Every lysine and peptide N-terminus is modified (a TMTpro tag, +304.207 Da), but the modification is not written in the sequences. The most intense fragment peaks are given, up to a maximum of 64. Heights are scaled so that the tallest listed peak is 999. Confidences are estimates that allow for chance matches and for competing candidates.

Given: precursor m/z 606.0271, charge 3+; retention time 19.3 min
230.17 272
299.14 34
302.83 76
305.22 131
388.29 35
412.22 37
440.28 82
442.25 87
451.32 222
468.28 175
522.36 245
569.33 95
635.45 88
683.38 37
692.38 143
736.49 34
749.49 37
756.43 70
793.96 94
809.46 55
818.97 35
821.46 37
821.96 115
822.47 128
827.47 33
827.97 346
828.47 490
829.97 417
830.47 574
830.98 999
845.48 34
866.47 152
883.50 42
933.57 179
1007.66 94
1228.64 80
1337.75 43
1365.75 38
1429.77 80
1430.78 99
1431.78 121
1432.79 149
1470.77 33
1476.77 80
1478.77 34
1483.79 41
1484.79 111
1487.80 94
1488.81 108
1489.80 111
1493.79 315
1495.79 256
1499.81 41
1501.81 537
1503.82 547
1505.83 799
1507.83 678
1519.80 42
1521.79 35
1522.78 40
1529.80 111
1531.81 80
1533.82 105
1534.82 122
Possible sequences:
1) YTGTRPSNLAK, 90%
PTMs: only the fixed ones
Formula: C68[13C]14H136N18[15N]4O23
Calculated mass: 1815.0500 Da
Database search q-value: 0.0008
Neutral mass: 1815.059 Da
Order not shown by the fragments: G3-R5, P6-S7
Marked peaks: 451.32: y1 +K, 522.36: y2 +A, 635.45: y3 +L, 749.49: y4 +N, 933.57: y6 +PS, 468.28: b1 +Y, 569.33: b2 +T, 883.50: b5 +GTR, 442.25: b5^2, 1365.75: b10, 683.38: b10^2, 866.47: b5-NH3, 440.28: a1, 1337.75: a10, 305.22: whole tag

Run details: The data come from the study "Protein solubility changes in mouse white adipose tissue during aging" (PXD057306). The specimen is from Mus musculus. The study examines how protein solubility (the insoluble proteome) changes in mouse white adipose tissue with aging. Soluble and insoluble tissue fractions were labeled with 18-plex TMT, pooled into one mix, and analyzed as a series of basic pH reverse phase fractions. The sample: run type: fraction series; material: white adipose tissue; fraction: basic pH reverse phase fraction 34. Cleavage enzyme: trypsin. MS instrument: Q Exactive HF | fragmentation: HCD.